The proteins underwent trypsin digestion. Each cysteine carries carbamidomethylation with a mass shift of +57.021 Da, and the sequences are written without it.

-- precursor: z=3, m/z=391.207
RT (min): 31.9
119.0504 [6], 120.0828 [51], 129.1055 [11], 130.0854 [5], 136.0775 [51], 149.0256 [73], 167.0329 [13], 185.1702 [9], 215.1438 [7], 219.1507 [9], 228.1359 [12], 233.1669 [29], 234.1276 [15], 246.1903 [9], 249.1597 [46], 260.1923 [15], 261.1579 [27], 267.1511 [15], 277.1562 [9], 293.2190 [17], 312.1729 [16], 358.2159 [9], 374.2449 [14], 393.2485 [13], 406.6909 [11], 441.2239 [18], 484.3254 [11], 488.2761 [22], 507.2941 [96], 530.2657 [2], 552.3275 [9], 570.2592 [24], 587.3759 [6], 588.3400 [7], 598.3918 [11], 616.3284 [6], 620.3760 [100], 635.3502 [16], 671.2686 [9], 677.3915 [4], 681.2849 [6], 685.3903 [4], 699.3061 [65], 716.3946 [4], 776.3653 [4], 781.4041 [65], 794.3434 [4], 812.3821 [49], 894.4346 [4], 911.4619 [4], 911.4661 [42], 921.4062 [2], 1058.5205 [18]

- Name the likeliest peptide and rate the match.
  LFVLEEEHR (99%)

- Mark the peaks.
  120.0828  F immonium
233.1669  a2
261.1579  b2
312.1729  y2
406.6909  y6++
441.2239  y3
570.2592  y4
681.2849  y5-H2O
699.3061  y5
812.3821  y6
894.4346  y7-NH3
911.4619  y7
1058.5205  y8

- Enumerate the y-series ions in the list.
  y2, y3, y4, y5, y6, y7 and y8.

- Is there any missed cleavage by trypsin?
  None were missed.

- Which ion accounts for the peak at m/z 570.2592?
  Ion y4 is the peak at m/z 570.2592: the last 4 residues (EEHR), charge 1+.

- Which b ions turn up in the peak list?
  b2.